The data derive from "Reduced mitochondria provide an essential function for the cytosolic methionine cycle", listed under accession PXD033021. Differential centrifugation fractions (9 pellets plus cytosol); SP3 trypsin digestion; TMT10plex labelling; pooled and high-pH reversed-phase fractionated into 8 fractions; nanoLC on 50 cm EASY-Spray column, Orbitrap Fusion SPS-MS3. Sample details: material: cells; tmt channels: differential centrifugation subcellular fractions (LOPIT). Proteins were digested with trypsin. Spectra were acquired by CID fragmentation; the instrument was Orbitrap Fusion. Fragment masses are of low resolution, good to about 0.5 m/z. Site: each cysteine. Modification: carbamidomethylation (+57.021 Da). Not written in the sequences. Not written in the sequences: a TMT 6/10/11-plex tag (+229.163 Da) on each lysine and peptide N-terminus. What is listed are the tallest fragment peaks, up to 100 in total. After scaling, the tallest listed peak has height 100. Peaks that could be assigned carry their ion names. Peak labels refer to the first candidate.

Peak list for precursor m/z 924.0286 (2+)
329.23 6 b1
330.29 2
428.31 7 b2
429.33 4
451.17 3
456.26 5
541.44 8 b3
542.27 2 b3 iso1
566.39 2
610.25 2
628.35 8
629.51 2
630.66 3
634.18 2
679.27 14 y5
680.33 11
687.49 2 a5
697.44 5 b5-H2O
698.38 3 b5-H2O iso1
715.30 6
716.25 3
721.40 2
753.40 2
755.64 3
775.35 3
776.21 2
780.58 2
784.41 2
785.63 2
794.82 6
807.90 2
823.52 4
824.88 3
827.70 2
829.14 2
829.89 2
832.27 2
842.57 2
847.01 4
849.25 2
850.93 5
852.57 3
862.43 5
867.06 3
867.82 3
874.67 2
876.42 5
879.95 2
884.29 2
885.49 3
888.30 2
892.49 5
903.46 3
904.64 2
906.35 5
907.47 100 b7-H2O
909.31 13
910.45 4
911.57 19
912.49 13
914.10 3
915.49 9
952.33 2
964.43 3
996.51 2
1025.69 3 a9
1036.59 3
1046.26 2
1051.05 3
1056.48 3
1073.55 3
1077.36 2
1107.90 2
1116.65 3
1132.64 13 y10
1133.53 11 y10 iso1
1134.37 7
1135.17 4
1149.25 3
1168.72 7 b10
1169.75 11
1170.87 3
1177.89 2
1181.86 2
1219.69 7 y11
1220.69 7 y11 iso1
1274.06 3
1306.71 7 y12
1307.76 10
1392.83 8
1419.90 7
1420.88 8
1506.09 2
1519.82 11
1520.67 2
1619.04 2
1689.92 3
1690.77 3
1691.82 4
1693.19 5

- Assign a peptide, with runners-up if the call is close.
  VVLSSPIAGDVEIYR
P(correct): 0.99
Not ruled out: none